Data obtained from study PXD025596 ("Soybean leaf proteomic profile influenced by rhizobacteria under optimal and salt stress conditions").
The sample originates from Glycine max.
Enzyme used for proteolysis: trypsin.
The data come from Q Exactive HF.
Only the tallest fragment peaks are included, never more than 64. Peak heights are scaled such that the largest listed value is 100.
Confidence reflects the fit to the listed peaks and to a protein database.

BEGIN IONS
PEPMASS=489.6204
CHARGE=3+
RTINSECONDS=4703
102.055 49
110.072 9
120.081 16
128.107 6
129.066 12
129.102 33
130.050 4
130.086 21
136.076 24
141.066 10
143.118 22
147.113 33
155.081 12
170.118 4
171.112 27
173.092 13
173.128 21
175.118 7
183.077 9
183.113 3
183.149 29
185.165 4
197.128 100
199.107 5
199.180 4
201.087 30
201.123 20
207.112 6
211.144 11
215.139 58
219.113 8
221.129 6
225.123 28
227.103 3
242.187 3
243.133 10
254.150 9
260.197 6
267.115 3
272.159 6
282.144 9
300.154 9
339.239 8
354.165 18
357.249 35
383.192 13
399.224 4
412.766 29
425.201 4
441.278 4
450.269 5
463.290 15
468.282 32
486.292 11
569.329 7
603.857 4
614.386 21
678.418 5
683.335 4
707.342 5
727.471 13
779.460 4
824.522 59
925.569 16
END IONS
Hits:
  ELEAVTPIKEPLK | very strong, 99%
Modified residues: none
Calculated mass: 1465.8392 Da
Mass error: +0.1 ppm
Explained intensity: 73%
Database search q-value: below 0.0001
Measured neutral mass: 1465.839 Da
Peak annotations: y1 (147.113), y2 (260.197), y3 (357.249), y4 (486.292), y5 (614.386), y6 (727.471), y7 (824.522), y7^2 (412.766), y8 (925.569), y8^2 (463.290), b2 (243.133), y1-H2O (129.102), y1-NH3 (130.086), y2-H2O (242.187), y3-H2O (339.239), y4-H2O (468.282), y11-H2O^2 (603.857), b2-H2O (225.123), b3-H2O (354.165), b4-H2O (425.201), a1 (102.055), a2 (215.139), int. AV-CO (143.118), int. AV (171.112), int. EA-CO (173.092), int. VT-CO (173.128), int. EA-H2O (183.077), int. VT-H2O (183.113), int. PI-CO (183.149), int. TP (199.107), int. EA (201.087), int. VT (201.123), int. PI (211.144), int. EP (227.103), int. AVT-H2O (254.150), int. AVT (272.159), int. EAV-H2O (282.144), int. EAV (300.154), int. PIKEPL (678.418)